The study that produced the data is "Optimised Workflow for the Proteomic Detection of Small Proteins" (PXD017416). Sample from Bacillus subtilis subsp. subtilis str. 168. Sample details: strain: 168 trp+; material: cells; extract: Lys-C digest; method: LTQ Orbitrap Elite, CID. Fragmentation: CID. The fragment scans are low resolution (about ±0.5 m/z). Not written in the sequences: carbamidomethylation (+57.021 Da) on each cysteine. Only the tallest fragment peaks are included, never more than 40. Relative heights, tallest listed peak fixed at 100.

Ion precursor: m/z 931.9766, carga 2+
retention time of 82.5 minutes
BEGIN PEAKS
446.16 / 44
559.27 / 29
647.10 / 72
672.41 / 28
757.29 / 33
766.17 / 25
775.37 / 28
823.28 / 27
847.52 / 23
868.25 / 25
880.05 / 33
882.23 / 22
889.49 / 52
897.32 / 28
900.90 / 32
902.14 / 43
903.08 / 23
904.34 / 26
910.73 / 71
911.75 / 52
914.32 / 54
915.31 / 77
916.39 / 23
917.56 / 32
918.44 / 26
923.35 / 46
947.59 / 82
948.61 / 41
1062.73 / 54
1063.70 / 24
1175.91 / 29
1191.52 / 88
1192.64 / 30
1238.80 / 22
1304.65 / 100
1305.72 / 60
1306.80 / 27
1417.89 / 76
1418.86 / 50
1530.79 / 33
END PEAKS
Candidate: SMNIILEDTAQGTRWK, near certain, 99%
Explained intensity: 44%; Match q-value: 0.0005; Protein: Cysteine--tRNA ligase (cysS, Q06752); Location: 448-463; Neutral mass: 1861.939 Da; Order not fixed by the main ion series: S1-M2, E7-D8, T9-A10, Q11-K16
What each peak is: [(775.37, "y6"), (947.59, "y8"), (1191.52, "y10"), (1304.65, "y11"), (1417.89, "y12"), (1530.79, "y13"), (823.28, "y14 2+"), (446.16, "b4"), (559.27, "b5"), (672.41, "b6"), (766.17, "y13 2+ or b14 2+"), (948.61, "y8 isotope"), (1192.64, "y10 isotope"), (1305.72, "y11 isotope"), (1418.86, "y12 isotope")]